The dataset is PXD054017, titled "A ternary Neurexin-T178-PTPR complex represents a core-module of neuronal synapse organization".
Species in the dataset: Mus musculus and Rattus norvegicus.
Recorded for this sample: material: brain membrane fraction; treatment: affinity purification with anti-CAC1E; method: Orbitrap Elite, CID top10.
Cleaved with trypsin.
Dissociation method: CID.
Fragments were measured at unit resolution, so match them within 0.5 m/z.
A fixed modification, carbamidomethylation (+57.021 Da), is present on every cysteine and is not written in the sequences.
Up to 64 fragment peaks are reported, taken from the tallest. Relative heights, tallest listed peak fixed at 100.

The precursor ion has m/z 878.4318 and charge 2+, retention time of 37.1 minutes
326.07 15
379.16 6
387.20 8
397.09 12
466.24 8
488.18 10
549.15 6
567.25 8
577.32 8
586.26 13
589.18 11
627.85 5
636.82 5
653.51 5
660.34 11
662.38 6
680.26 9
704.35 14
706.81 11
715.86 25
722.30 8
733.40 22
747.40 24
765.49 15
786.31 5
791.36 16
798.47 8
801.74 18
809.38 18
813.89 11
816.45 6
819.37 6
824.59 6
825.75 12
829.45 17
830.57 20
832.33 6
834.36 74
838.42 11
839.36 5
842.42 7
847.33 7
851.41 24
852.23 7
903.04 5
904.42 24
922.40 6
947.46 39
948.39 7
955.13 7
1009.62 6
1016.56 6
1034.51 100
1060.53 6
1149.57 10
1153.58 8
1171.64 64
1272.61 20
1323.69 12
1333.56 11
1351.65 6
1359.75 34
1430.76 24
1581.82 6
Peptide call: (+27.99)-TPVASTHSISSATTPDR
Match probability: 60%
Also possible: T(+27.99)PVASTHSISSATTPDR 25%
The peaks do not settle the modification site.
Precursor neutral mass: 1754.849 Da
Annotation, assuming the first: 1034.51 -> y10, 834.36 -> y8, 1171.64 -> y11, 947.46 -> y9, 1359.75 -> y13, 715.86 -> y14^2, 904.42 -> b9-H2O, 1430.76 -> y14, 747.40 -> y7, 1272.61 -> y12, 809.38 -> b8, 791.36 -> b8-H2O or b16^2, 326.07 -> b3, 765.49 -> y15^2, 704.35 -> b7-H2O, 586.26 -> y11^2, 397.09 -> b4, 589.18 -> y5, 660.34 -> y6, 813.89 -> y16^2, 706.81 -> y14-H2O^2, 1149.57 -> b12-H2O, 488.18 -> y4, 680.26 -> y13^2, 387.20 -> y3, 577.32 -> y11-H2O^2, 567.25 -> b6-H2O, 466.24 -> b5-H2O, 1153.58 -> y11-H2O, 722.30 -> b7, 948.39 -> y9+i, 922.40 -> b9, 1016.56 -> y10-H2O, 816.45 -> y8-H2O, 1009.62 -> b10, 1351.65 -> b14-H2O, 379.16 -> b4-H2O, 1581.82 -> b16, 636.82 -> y12^2, 627.85 -> y12-H2O^2